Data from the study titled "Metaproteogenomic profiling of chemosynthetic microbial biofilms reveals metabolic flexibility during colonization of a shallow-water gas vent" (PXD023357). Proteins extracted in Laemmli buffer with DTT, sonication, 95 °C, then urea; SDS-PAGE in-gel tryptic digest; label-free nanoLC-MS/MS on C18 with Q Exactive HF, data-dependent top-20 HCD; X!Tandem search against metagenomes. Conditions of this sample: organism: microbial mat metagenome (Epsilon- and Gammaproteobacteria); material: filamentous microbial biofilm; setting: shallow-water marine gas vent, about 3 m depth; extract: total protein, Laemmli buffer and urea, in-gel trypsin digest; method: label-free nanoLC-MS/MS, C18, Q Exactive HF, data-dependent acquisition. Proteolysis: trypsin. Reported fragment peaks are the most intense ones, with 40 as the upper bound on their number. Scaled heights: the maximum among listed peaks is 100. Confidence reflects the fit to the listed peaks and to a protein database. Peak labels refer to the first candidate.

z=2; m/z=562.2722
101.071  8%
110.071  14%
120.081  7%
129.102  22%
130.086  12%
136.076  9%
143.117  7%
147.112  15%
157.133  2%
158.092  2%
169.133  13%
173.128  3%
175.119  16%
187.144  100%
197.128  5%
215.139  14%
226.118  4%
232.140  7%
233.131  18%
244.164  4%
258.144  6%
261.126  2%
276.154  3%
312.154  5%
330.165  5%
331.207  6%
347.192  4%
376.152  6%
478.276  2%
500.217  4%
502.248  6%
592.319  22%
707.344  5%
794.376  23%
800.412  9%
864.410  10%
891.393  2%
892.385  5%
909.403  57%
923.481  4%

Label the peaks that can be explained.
{"Imm-F": 120.08, "y1-NH3+": 158.09, "y1+": 175.12, "a2+": 187.14, "b2-H2O+": 197.13, "b2+": 215.14, "y2+": 232.14, "b3-H2O+": 312.15, "b3+": 330.17, "y3+": 331.21, "y4+": 478.28, "y5+": 592.32, "y6+": 707.34, "y7+": 794.38, "y8-H2O+": 891.39, "y8-NH3+": 892.39, "y8+": 909.40}

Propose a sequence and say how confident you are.
TLDSDNFVGR, 0.99

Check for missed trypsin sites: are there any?
Zero.

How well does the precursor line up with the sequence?
Theory gives m/z 562.2726; the error is then -0.6 ppm.